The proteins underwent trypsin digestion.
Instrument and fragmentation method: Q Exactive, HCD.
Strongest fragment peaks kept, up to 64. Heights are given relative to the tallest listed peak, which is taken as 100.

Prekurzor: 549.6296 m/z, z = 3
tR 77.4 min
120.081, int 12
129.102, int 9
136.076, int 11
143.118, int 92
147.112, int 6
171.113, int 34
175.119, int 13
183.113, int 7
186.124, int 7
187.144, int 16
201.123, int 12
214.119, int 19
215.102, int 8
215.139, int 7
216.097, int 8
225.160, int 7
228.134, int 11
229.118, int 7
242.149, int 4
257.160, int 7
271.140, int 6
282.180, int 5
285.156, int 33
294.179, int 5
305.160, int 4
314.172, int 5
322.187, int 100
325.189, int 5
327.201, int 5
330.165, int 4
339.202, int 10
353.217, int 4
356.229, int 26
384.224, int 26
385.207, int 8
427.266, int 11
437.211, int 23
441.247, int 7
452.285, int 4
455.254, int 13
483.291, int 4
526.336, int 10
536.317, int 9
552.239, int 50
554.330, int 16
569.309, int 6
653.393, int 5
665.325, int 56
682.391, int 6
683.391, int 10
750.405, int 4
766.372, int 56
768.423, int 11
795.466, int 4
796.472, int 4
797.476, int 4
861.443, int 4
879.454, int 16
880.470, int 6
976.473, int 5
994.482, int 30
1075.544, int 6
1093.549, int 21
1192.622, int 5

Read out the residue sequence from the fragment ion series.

Charge 3+ and m/z 549.6296 put the neutral mass of the precursor at 1645.867 Da.

y fragments, read from the C-terminus, starting with one water and one proton (19.018):
y1 175.119: +156.101 = R
y2 322.187: +147.068 = F
y3 437.211: +115.024 = D
y4 552.239: +115.028 = D
y5 665.325: +113.086 = L/I
y6 766.372: +101.047 = T
y7 879.454: +113.082 = L/I
y8 994.482: +115.028 = D
y9 1093.549: +99.067 = V
y10 1192.622: +99.073 = V
Last y ion to MH+: 454.25 = an unread stretch

b-ion series, N-terminus onward, starting at 1.007 (a proton):
b2 171.113: +170.106 = possibly A + V, or G + L/I (order not shown)
b3 228.134: +57.021 = G
b4 285.156: +57.022 = G
b5 384.224: +99.068 = V
b7 554.330: +170.106 = possibly A + V, or G + L/I (order not shown)
b8 653.393: +99.063 = V
b9 768.423: +115.030 = D

Across the two ladders, b 384.224 to the complement of y 1192.622: 71.04 = A

Partial sequence: [gap 170.106]GGVAVVDLTLDDFR. L = Leu or Ile.

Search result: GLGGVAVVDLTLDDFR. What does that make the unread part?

170.106 = GL (calculated 170.106)
The whole peptide comes to 1645.868 Da, against 1645.867 measured.

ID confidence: 99%
Peaks accounted for: immonium F at 120.081; a2 at 143.118; b2 at 171.113; y1 at 175.119; internal LT-CO at 187.144; internal DL-CO at 201.123; internal GGV at 214.119; internal VD at 215.102; internal LT at 215.139; b3 at 228.134; internal DL at 229.118; a4 at 257.160; b4 at 285.156; y2-NH3 at 305.160; internal VVD at 314.172; y2 at 322.187; internal LGGV at 327.201; internal DLT at 330.165; a5 at 356.229; b5 at 384.224; internal AVVD at 385.207; y3 at 437.211; a7 at 526.336; b7-H2O at 536.317; y4 at 552.239; b7 at 554.330; b8 at 653.393; y5 at 665.325; b9-H2O at 750.405; y6 at 766.372; b9 at 768.423; y7-H2O at 861.443; y7 at 879.454; y8-H2O at 976.473; y8 at 994.482; y9-H2O at 1075.544; y9 at 1093.549; y10 at 1192.622